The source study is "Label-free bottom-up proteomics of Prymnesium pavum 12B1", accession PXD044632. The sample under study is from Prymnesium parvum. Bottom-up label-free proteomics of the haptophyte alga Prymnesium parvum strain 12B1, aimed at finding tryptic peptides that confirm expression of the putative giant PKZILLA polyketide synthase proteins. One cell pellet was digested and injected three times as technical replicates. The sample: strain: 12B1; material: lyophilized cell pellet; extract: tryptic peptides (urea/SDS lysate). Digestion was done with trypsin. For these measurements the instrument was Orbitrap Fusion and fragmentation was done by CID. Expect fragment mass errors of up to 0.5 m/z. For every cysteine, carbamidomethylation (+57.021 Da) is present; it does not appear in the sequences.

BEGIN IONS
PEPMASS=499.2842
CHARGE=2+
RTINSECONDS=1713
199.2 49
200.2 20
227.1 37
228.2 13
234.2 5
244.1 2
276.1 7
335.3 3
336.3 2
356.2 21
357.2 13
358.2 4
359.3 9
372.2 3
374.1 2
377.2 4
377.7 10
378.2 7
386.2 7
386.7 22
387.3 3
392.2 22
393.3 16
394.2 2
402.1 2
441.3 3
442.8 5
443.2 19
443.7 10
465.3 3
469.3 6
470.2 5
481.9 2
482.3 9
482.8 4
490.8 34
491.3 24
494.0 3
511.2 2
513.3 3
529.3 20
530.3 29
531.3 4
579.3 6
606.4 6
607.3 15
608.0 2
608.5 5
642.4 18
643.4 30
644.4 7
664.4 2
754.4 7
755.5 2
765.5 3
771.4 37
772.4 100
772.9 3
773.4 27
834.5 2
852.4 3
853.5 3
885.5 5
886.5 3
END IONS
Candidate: LLEIHGTSK, confident
Chemical formula: C44H76N12O14; Precursor error: -6.6 ppm; Explained intensity: 40%; Bonds covered: 7 of 8; Neutral mass: 996.554 Da; Order taken from the database: S8-K9
Fragment annotation:
y2+	234.2
y3+	335.3
y4+	392.2
y5+	529.3
y6+	642.4
y7+	771.4
y7++	386.2
y8++	443.2
b2+	227.1
b3+	356.2
b4+	469.3
b5+	606.4
y4-H2O+	374.1
y5-H2O+	511.2
y7-NH3+	754.4
a2+	199.2
a4+	441.3
precursor-H2O++	490.8
y7-NH3+ isotope	755.5